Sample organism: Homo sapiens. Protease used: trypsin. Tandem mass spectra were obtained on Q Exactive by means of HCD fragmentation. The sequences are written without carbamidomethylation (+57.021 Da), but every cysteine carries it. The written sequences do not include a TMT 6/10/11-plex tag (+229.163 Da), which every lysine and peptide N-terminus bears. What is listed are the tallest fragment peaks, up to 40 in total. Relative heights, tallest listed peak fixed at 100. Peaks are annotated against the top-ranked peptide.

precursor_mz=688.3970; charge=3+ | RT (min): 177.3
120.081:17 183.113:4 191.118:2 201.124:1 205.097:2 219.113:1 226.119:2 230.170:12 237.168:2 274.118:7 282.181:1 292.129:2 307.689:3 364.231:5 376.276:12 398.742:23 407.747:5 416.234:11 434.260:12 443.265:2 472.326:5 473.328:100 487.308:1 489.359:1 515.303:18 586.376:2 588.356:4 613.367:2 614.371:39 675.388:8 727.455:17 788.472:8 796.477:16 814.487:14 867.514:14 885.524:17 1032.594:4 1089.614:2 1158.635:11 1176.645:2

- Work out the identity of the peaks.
  376.276 (y1); 473.328 (y2); 237.168 (y2 2+); 588.356 (y3); 675.388 (y4); 788.472 (y5); 416.234 (b2); 515.303 (b3); 614.371 (b4); 727.455 (b5); 814.487 (b6); 885.524 (b7); 1032.594 (b8); 1089.614 (b9); 1176.645 (b10); 796.477 (b6-H2O); 867.514 (b7-H2O); 1158.635 (b10-H2O); 487.308 (a3); 586.376 (a4); 183.113 (int. IS-H2O); 191.118 (int. AF-CO); 201.124 (int. IS); 205.097 (int. FG); 219.113 (int. AF); 274.118 (int. FGS-H2O); 292.129 (int. FGS); 120.081 (F immonium); 230.170 (cleaved tag)

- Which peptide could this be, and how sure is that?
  {"ADVVISAFGSVLSDPK": 0.99}

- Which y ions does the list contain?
  y1, y2, y3, y4 and y5.

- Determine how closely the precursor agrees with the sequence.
  m/z (calc) = 688.3978; error = -1.2 ppm.